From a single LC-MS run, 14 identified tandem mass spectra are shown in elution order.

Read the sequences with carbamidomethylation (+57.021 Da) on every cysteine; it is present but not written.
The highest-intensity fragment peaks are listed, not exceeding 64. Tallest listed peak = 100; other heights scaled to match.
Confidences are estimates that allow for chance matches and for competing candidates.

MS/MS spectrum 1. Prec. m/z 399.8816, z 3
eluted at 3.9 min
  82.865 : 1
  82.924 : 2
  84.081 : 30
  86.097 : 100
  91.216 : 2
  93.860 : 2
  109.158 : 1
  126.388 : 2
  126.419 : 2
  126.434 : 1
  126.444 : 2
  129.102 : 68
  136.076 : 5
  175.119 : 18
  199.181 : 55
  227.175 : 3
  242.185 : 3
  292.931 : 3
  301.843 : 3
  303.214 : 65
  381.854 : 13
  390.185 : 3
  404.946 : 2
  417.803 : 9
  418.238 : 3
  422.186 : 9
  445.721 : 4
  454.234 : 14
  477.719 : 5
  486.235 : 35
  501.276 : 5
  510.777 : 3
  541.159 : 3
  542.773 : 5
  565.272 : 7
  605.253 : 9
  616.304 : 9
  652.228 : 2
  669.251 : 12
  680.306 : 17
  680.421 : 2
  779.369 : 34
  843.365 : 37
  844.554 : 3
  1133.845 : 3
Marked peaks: 175.119 (y1 +R), 303.214 (y2 +K), 418.238 (y3 +D), 565.272 (y4 +M[Oxidation]), 680.306 (y5 +D), 843.365 (y6 +Y), 422.186 (y6 2+), 486.235 (y7 2+ +K), 542.773 (y8 2+ +I), 227.175 (b2 +LI), 501.276 (y4-CH4SO), 616.304 (y5-CH4SO), 779.369 (y6-CH4SO), 390.185 (y6-CH4SO 2+), 454.234 (y7-CH4SO 2+), 477.719 (y7-NH3 2+), 510.777 (y8-CH4SO 2+), 199.181 (a2), 242.185 (internal IK), 541.159 (internal YDM[Oxidation]D), 84.081 (imm(K-NH3)), 86.097 (imm(L/I)), 136.076 (imm(Y))
Sequence: LIKYDM[Oxidation]DKR
Certainty: 0.99
Other possibilities: n/a

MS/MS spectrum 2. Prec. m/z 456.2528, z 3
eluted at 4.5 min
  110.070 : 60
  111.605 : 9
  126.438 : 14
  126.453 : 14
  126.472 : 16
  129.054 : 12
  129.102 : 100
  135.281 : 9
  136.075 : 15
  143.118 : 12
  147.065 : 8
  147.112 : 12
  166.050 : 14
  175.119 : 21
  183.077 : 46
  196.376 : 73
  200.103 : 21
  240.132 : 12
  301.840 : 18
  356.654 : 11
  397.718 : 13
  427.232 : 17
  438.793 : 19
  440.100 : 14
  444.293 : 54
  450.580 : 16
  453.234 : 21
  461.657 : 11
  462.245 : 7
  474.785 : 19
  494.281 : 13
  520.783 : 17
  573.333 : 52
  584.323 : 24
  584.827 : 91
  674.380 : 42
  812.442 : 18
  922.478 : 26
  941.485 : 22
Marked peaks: 175.119 (y1 +R), 444.293 (y4 +GVL), 573.333 (y5 +E), 674.380 (y6 +T), 584.323 (y10 2+), 200.103 (b2 +AQ), 397.718 (b7 2+), 922.478 (y8-H2O), 183.077 (b2-NH3), 453.234 (b8-H2O 2+), 450.580 (parent-NH3 3+), 110.070 (imm(H))
Sequence: AQKVEHTEGVLR
Certainty: 0.90
Other possibilities: n/a

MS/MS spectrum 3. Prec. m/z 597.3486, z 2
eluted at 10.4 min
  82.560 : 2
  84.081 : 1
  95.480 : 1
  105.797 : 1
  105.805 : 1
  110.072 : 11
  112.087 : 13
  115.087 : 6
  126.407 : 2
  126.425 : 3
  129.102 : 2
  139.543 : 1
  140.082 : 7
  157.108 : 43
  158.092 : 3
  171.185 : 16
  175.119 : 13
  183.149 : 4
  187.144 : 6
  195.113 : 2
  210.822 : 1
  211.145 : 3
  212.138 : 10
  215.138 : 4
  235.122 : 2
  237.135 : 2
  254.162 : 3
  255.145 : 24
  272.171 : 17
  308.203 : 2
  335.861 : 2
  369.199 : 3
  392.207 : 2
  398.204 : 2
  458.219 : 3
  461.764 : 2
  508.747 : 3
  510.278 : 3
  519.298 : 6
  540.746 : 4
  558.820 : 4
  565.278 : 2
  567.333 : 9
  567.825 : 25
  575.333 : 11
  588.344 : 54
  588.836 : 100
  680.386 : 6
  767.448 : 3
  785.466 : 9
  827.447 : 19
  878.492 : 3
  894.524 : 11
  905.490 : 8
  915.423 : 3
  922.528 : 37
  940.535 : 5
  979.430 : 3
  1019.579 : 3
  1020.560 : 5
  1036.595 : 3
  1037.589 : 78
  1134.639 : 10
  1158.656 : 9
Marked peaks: 175.119 (y1 +R), 272.171 (y2 +P), 510.278 (y4 +TH), 680.386 (y6 +VA), 827.447 (y7 +F), 940.535 (y8 +I), 1037.589 (y9 +P), 519.298 (y9 2+), 254.162 (b2 +RP), 785.466 (b7), 922.528 (b8 +H), 461.764 (b8 2+), 1019.579 (b9 +P), 157.108 (y1-H2O), 158.092 (y1-NH3), 255.145 (y2-NH3), 392.207 (y3-NH3), 1020.560 (y9-NH3), 237.135 (b2-NH3), 905.490 (b8-NH3), 588.344 (parent-H2O 2+), 588.836 (parent-NH3 2+), 183.149 (internal PI-CO), 211.145 (internal PI), 110.072 (imm(H)), 112.087 (imm(R-NH3))
Sequence: RPIFVATHPR
Certainty: 0.99
Other possibilities: n/a

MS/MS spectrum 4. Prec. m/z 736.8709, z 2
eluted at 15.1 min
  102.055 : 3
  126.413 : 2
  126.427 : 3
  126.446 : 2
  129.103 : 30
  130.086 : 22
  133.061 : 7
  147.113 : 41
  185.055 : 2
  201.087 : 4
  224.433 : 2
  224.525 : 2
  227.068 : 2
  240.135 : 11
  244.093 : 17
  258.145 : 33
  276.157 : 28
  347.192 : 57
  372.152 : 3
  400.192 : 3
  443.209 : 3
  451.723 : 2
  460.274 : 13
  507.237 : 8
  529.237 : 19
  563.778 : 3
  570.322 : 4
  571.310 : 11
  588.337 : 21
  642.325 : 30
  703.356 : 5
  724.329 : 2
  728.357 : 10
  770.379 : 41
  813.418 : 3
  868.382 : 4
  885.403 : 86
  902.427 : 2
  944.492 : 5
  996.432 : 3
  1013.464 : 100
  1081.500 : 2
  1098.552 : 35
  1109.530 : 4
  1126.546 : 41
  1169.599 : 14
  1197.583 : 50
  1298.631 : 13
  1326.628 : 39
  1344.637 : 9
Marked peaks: 147.113 (y1 +K), 276.157 (y2 +E), 347.192 (y3 +A), 460.274 (y4 +I), 588.337 (y5 +Q), 703.356 (y6 +D), 944.492 (y8 +LQ), 400.192 (b3 +REN), 529.237 (b4 +E), 642.325 (b5 +L), 770.379 (b6 +Q), 885.403 (b7 +D), 443.209 (b7 2+), 1013.464 (b8 +Q), 507.237 (b8 2+), 1126.546 (b9 +I), 563.778 (b9 2+), 1197.583 (b10 +A), 1326.628 (b11 +E), 129.103 (y1-H2O), 130.086 (y1-NH3), 258.145 (y2-H2O), 570.322 (y5-H2O), 571.310 (y5-NH3), 813.418 (y7-H2O), 1169.599 (y10-H2O), 1298.631 (y11-H2O), 868.382 (b7-NH3), 996.432 (b8-NH3), 1109.530 (b9-NH3), 1098.552 (a9), 728.357 (parent-NH3 2+), 201.087 (internal AE), 244.093 (internal EN), 372.152 (internal QDQ), 102.055 (imm(E))
Sequence: RENELQDQIAEK
Certainty: 0.99
Other possibilities: n/a

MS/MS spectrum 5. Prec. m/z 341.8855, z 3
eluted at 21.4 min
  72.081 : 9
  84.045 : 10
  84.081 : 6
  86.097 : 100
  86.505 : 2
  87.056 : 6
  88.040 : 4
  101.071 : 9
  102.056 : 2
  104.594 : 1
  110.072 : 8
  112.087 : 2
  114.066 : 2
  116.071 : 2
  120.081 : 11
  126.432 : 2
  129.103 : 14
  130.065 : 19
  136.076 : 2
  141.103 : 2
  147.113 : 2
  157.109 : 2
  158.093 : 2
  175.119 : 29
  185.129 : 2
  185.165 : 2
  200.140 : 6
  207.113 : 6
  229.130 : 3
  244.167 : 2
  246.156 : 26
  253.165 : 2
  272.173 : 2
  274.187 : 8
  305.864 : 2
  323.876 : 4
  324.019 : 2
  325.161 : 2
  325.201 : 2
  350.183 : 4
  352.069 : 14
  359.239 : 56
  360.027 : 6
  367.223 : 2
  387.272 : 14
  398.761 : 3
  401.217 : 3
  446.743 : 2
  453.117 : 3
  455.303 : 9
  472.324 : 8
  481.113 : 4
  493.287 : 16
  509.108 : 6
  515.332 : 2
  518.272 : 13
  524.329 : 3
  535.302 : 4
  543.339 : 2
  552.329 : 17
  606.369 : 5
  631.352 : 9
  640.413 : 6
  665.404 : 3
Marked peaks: 175.119 (y1 +R), 246.156 (y2 +A), 359.239 (y3 +I), 472.324 (y4 +I), 640.413 (y6 +PA), 398.761 (y7 2+ +R), 455.303 (y8 2+ +L), 552.329 (b5), 665.404 (b6 +I), 157.109 (y1-H2O), 158.093 (y1-NH3), 229.130 (y2-NH3), 535.302 (b5-NH3), 87.056 (a1), 200.140 (a2), 524.329 (a5), 185.129 (internal AI), 325.201 (internal RPA), 86.097 (imm(L/I)), 112.087 (imm(R-NH3))
Sequence: NLRPAIIAR
Certainty: 0.99
Other possibilities: n/a

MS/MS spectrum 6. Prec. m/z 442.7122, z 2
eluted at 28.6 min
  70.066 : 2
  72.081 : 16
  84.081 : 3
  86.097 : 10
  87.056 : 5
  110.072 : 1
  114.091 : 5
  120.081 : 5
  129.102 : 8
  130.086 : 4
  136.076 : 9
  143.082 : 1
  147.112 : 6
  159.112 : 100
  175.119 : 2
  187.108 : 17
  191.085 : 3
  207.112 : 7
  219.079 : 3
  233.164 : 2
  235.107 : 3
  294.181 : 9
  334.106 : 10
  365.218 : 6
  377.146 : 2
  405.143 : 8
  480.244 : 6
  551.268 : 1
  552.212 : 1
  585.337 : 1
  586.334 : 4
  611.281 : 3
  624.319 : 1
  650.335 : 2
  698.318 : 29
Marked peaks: 147.112 (y1 +K), 294.181 (y2 +F), 365.218 (y3 +A), 480.244 (y4 +D), 611.281 (y5 +M), 698.318 (y6 +S), 187.108 (b2 +SV), 129.102 (y1-H2O), 130.086 (y1-NH3), 159.112 (a2), 191.085 (internal SM-CO), 219.079 (internal SM), 334.106 (internal SMD), 405.143 (internal SMDA), 72.081 (imm(V)), 84.081 (imm(K-NH3)), 120.081 (imm(F))
Sequence: SVSMDAFK
Certainty: 0.99
Other possibilities: n/a

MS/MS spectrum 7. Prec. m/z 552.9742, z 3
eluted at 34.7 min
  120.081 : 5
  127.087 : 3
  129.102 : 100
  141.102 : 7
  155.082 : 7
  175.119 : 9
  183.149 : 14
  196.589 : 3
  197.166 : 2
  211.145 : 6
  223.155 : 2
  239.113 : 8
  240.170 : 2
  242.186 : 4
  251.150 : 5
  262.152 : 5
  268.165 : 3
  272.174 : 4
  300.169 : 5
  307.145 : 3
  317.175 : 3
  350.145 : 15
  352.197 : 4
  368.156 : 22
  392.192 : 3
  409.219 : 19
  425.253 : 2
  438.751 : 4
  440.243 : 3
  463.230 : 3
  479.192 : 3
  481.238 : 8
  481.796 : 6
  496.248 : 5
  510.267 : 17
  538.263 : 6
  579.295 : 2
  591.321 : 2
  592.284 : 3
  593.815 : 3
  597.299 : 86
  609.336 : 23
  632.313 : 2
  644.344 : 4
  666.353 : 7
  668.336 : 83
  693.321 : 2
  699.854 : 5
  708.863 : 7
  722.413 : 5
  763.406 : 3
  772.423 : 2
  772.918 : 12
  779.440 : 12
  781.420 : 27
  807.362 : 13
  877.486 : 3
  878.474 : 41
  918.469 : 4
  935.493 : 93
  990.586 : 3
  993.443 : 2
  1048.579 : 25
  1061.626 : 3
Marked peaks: 175.119 (y1 +R), 262.152 (y2 +S), 409.219 (y3 +F), 510.267 (y4 +T), 597.299 (y5 +S), 668.336 (y6 +A), 781.420 (y7 +L), 878.474 (y8 +P), 935.493 (y9 +G), 1048.579 (y10 +L), 242.186 (b2 +LK), 609.336 (b5 +ETH), 722.413 (b6 +L), 779.440 (b7 +G), 438.751 (b8 2+ +P), 392.192 (y3-NH3), 579.295 (y5-H2O), 763.406 (y7-H2O), 918.469 (y9-NH3), 699.854 (y13-NH3 2+), 591.321 (b5-H2O), 127.087 (internal GP-CO), 155.082 (internal GP), 183.149 (internal PL-CO), 211.145 (internal PL), 223.155 (internal HL-CO), 239.113 (internal TH), 251.150 (internal HL), 268.165 (internal LGP), 350.145 (internal ETH-H2O), 352.197 (internal THL), 368.156 (internal ETH), 481.238 (internal ETHL), 496.248 (internal KETH), 120.081 (imm(F))
Sequence: LKETHLGPLASTFSR
Certainty: 0.99
Other possibilities: n/a
Further peaks fit a co-eluting peptide: LWNTLGDCK (2+), giving 300.169 (b2), 307.145 (y2), 479.192 (y4), 693.321 (y6), 807.362 (y7), 993.443 (y8)

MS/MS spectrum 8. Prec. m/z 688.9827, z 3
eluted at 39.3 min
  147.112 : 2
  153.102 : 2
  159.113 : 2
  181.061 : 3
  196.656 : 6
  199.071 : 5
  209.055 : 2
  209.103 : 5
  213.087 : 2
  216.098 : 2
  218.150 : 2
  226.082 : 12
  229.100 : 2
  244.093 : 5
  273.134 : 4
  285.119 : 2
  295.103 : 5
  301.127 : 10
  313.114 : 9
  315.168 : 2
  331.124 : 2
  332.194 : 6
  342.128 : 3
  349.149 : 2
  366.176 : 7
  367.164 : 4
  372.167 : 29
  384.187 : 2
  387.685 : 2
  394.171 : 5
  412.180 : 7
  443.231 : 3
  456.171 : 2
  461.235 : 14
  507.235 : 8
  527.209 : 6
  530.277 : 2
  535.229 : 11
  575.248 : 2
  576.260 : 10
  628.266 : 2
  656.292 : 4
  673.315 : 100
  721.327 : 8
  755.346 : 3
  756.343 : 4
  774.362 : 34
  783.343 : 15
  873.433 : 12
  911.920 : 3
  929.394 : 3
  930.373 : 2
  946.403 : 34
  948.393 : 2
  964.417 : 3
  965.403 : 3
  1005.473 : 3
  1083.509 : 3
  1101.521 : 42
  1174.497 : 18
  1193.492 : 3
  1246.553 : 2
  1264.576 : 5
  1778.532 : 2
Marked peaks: 147.112 (y1 +K), 218.150 (y2 +A), 332.194 (y3 +N), 461.235 (y4 +E), 576.260 (y5 +D), 673.315 (y6 +P), 774.362 (y7 +T), 387.685 (y7 2+), 873.433 (y8 +V), 1101.521 (y10 +PM), 1264.576 (y11 +Y), 244.093 (b2 +EN), 331.124 (b3 +S), 964.417 (b8), 315.168 (y3-NH3), 443.231 (y4-H2O), 656.292 (y6-NH3), 756.343 (y7-H2O), 1083.509 (y10-H2O), 226.082 (b2-H2O), 313.114 (b3-H2O), 412.180 (b4-H2O), 575.248 (b5-H2O), 783.343 (b7-H2O), 946.403 (b8-H2O), 1174.497 (b10-H2O), 216.098 (a2), 209.103 (internal AH), 213.087 (internal PD), 229.100 (internal PM), 273.134 (internal HY-CO), 301.127 (internal HY), 342.128 (internal PDE), 372.167 (internal YAH), 456.171 (internal PDEN), 527.209 (internal PDENA), 535.229 (internal YAHY)
Sequence: ENSVYAHYPMVTPDENAK
Certainty: 0.99
Other possibilities: n/a

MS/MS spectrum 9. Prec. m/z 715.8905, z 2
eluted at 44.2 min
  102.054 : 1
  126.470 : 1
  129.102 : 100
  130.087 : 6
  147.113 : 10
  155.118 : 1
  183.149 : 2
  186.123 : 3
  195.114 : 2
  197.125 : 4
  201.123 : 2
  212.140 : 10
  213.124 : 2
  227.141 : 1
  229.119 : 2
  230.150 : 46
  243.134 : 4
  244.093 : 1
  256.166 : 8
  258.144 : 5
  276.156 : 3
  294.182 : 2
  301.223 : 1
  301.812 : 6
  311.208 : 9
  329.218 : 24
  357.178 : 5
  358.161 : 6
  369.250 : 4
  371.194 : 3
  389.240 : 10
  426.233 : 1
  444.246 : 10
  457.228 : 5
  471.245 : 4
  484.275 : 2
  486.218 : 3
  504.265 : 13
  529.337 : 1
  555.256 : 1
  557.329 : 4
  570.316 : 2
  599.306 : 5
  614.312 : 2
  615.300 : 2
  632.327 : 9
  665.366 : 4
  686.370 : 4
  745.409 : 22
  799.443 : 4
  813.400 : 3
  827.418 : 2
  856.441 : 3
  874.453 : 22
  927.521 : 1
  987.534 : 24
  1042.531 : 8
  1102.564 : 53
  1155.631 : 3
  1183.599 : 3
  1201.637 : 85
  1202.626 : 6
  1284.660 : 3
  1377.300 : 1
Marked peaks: 147.113 (y1 +K), 276.156 (y2 +E), 389.240 (y3 +L), 504.265 (y4 +D), 632.327 (y5 +Q), 745.409 (y6 +L), 874.453 (y7 +E), 987.534 (y8 +L), 1102.564 (y9 +D), 1201.637 (y10 +V), 665.366 (y11 2+ +K), 230.150 (b2 +TK), 329.218 (b3 +V), 444.246 (b4 +D), 557.329 (b5 +L), 686.370 (b6 +E), 927.521 (b8 +LQ), 1042.531 (b9 +D), 1155.631 (b10 +L), 1284.660 (b11 +E), 129.102 (y1-H2O), 130.087 (y1-NH3), 258.144 (y2-H2O), 614.312 (y5-H2O), 615.300 (y5-NH3), 856.441 (y7-H2O), 212.140 (b2-H2O), 213.124 (b2-NH3), 311.208 (b3-H2O), 426.233 (b4-H2O), 301.223 (a3), 529.337 (a5), 201.123 (internal DL-CO), 229.119 (internal DL), 243.134 (internal LE), 244.093 (internal QD), 357.178 (internal LQD), 358.161 (internal DLE), 371.194 (internal ELQ), 457.228 (internal VDLE), 471.245 (internal DLEL), 484.275 (internal LELQ), 486.218 (internal ELQD), 102.054 (imm(E))
Sequence: TKVDLELQDLEK
Certainty: 0.99
Other possibilities: n/a

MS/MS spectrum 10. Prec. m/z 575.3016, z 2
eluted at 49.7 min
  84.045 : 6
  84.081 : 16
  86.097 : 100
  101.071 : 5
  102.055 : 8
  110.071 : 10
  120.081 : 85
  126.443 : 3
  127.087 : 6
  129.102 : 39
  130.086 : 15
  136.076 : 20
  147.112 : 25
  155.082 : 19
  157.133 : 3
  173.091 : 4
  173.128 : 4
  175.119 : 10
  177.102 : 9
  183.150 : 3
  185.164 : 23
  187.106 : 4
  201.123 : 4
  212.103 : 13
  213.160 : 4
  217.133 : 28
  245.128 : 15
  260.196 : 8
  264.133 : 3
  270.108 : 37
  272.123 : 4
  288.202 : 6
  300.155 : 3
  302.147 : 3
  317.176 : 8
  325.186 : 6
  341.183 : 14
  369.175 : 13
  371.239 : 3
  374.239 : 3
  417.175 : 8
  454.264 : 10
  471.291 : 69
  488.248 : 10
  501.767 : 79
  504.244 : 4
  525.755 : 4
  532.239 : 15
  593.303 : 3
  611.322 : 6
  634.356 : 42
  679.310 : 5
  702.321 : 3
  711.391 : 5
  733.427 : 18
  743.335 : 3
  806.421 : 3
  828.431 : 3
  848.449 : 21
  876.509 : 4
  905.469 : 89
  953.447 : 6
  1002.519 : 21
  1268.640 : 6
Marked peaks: 147.112 (y1 +K), 260.196 (y2 +L), 374.239 (y3 +N), 471.291 (y4 +P), 634.356 (y5 +Y), 733.427 (y6 +V), 848.449 (y7 +D), 905.469 (y8 +G), 1002.519 (y9 +P), 501.767 (y9 2+), 245.128 (b2 +FP), 302.147 (b3 +G), 417.175 (b4 +D), 679.310 (b6 +VY), 129.102 (y1-H2O), 130.086 (y1-NH3), 454.264 (y4-NH3), 217.133 (a2), 127.087 (internal PG-CO), 155.082 (internal PG), 212.103 (internal PN), 270.108 (internal PGD), 272.123 (internal GDV), 325.186 (internal PNL), 369.175 (internal PGDV), 488.248 (internal YPNL), 532.239 (internal PGDVY), 84.081 (imm(K-NH3)), 86.097 (imm(L/I)), 120.081 (imm(F)), 136.076 (imm(Y))
Sequence: FPGDVYPNLK
Certainty: 0.99
Other possibilities: n/a

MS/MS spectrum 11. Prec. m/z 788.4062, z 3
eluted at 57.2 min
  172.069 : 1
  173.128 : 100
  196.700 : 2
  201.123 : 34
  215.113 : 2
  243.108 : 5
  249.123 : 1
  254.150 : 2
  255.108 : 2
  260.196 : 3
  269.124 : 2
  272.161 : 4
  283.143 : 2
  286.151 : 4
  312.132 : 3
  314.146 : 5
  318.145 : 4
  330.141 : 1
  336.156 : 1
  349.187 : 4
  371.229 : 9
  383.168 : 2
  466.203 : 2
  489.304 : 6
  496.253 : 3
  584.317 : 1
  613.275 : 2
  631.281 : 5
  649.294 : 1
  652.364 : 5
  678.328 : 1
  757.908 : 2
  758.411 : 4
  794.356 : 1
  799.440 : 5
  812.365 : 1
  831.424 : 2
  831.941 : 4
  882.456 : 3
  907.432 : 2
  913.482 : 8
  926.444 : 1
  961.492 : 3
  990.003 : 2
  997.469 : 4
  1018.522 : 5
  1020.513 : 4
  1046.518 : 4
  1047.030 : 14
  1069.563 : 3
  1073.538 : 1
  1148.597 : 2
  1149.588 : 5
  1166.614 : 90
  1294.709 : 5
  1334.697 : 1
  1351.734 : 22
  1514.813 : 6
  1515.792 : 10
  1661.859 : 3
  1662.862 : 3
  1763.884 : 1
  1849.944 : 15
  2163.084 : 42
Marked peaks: 260.196 (y2 +LK), 489.304 (y4 +TQ), 652.364 (y5 +Y), 799.440 (y6 +F), 913.482 (y7 +N), 1069.563 (y9 +GV), 1166.614 (y10 +P), 1294.709 (y11 +K), 1351.734 (y12 +G), 1514.813 (y13 +Y), 757.908 (y13 2+), 1661.859 (y14 +F), 831.424 (y14 2+), 1849.944 (y16 +ST), 1046.518 (y20 2+), 2163.084 (y21 +A), 201.123 (b2 +SI), 272.161 (b3 +A), 371.229 (y3-NH3), 1148.597 (y10-H2O), 1149.588 (y10-NH3), 1334.697 (y12-NH3), 1073.538 (y21-NH3 2+), 254.150 (b3-H2O), 496.253 (b7-H2O), 173.128 (a2), 243.108 (internal AGGG), 249.123 (internal TF), 318.145 (internal STF-H2O), 336.156 (internal STF), 349.187 (internal YGK), 678.328 (internal PGVNFY), 1662.862 (y14 13C)
Sequence: SIAGGGASTFYGKPGVNFYTQLK
Certainty: 0.99
Other possibilities: n/a

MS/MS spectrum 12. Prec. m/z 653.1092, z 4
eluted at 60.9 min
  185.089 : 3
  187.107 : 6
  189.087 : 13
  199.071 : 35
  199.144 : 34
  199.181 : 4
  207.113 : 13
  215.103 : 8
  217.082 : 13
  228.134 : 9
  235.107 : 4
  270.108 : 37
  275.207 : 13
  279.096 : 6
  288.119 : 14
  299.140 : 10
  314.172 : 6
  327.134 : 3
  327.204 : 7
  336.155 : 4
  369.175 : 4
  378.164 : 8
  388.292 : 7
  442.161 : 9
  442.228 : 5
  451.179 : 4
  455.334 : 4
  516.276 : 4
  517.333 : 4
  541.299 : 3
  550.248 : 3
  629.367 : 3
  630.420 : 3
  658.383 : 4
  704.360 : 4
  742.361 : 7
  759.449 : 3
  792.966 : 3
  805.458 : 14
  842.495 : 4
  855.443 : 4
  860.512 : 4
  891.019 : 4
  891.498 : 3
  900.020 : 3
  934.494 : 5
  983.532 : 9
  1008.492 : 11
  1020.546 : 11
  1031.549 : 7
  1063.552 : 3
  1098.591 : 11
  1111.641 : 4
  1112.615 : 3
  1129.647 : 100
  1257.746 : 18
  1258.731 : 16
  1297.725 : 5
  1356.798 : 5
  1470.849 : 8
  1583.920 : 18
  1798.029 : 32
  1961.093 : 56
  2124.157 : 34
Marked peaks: 275.207 (y2 +KK), 388.292 (y3 +I), 517.333 (y4 +E), 630.420 (y5 +L), 759.449 (y6 +E), 860.512 (y7 +T), 1129.647 (y10 +PTA), 1257.746 (y11 +K), 629.367 (y11 2+), 1356.798 (y12 +V), 1470.849 (y13 +N), 1583.920 (y14 +L), 1798.029 (y16 +DV), 1961.093 (y17 +Y), 2124.157 (y18 +Y), 199.144 (b2 +VV), 314.172 (b3 +D), 842.495 (y7-H2O), 1111.641 (y10-H2O), 1112.615 (y10-NH3), 187.107 (internal VD-CO), 189.087 (internal DT-CO), 199.071 (internal DT-H2O), 207.113 (internal AY-CO), 215.103 (internal VD), 217.082 (internal DT), 228.134 (internal LN), 235.107 (internal AY), 270.108 (internal DTA-H2O), 279.096 (internal YD), 288.119 (internal DTA), 299.140 (internal YY-CO), 327.134 (internal YY), 327.204 (internal VLN), 336.155 (internal TAY), 378.164 (internal YDV), 442.161 (internal YYD), 442.228 (internal DVLN), 451.179 (internal DTAY)
Sequence: VVDTAYYDVLNVKPTATELEIKK
Certainty: 0.99
Other possibilities: n/a

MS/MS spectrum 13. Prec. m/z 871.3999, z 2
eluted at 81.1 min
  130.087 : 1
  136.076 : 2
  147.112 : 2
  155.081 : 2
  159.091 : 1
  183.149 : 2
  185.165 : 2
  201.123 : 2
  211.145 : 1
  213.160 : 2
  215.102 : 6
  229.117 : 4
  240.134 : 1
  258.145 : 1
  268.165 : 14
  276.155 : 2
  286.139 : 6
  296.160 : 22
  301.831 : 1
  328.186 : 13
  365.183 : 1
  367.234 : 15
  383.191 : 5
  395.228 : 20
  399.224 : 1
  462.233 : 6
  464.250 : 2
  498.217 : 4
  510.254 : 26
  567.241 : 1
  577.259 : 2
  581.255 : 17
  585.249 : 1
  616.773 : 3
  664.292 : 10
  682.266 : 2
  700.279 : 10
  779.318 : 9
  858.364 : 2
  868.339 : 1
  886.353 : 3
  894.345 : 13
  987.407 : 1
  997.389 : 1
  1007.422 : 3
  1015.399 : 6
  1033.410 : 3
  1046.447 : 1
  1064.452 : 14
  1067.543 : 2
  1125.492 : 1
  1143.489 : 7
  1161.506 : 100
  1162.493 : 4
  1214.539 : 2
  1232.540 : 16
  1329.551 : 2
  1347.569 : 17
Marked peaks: 147.112 (y1 +K), 276.155 (y2 +E), 462.233 (y3 +W), 577.259 (y4 +D), 664.292 (y5 +S), 779.318 (y6 +D), 894.345 (y7 +D), 1007.422 (y8 +L), 1064.452 (y9 +G), 1161.506 (y10 +P), 581.255 (y10 2+), 1232.540 (y11 +A), 616.773 (y11 2+), 1347.569 (y12 +D), 296.160 (b3 +[Gln->pyro-Glu]-QAI), 395.228 (b4 +V), 510.254 (b5 +D), 130.087 (y1-NH3), 258.145 (y2-H2O), 1046.447 (y9-H2O), 1143.489 (y10-H2O), 1214.539 (y11-H2O), 1329.551 (y12-H2O), 155.081 (a2), 268.165 (a3), 367.234 (a4), 185.165 (internal IV-CO), 201.123 (internal LD-CO), 213.160 (internal IV), 215.102 (internal VD), 229.117 (internal LD), 286.139 (internal VDA), 328.186 (internal IVD), 383.191 (internal VDAP), 399.224 (internal AIVD), 498.217 (internal PGLDD), 585.249 (internal PGLDDS), 159.091 (imm(W))
Sequence: [Gln->pyro-Glu]-QAIVDAPGLDDSDWEK
Certainty: 0.99
Other possibilities: n/a

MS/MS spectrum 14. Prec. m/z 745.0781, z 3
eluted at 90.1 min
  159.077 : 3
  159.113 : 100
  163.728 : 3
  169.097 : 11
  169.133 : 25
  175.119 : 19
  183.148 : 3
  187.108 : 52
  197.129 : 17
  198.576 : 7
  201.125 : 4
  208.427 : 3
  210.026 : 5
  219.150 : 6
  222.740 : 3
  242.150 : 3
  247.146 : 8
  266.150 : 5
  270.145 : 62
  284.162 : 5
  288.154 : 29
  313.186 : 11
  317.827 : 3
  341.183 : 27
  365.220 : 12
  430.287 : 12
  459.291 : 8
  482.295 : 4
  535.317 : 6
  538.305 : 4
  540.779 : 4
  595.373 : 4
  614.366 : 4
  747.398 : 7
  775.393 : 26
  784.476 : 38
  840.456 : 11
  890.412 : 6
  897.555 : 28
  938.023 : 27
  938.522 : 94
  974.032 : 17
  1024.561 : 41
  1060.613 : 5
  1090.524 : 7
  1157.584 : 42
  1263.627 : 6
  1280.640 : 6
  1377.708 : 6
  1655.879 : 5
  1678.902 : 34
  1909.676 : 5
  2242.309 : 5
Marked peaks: 175.119 (y1 +R), 430.287 (y3 +VR), 1280.640 (y11), 1678.902 (y15), 938.023 (y17 2+ +PV), 187.108 (b2 +SV), 288.154 (b3 +T), 1263.627 (y11-NH3), 169.097 (b2-H2O), 270.145 (b3-H2O), 341.183 (b4-H2O), 159.113 (a2), 159.077 (internal SA), 169.133 (internal PV-CO), 197.129 (internal PV), 266.150 (internal PVS-H2O), 284.162 (internal PVS), 482.295 (internal PVSVV)
Sequence: SVTAPVSVVISAFTTVEDVRR
Certainty: 0.90
Other possibilities: n/a

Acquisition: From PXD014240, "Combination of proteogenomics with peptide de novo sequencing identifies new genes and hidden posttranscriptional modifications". Organism(s): Sordaria macrospora. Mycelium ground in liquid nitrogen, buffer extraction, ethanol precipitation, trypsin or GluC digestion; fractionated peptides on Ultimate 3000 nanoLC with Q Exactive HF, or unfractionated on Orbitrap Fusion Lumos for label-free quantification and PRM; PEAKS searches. The sample: strain: R19027 (wild type); genotype: wild type; genome: PRJNA391581; material: mycelium; time: 7 days; medium: BMM liquid medium; method: trypsin digestion, pH 8. Proteolysis was carried out with trypsin.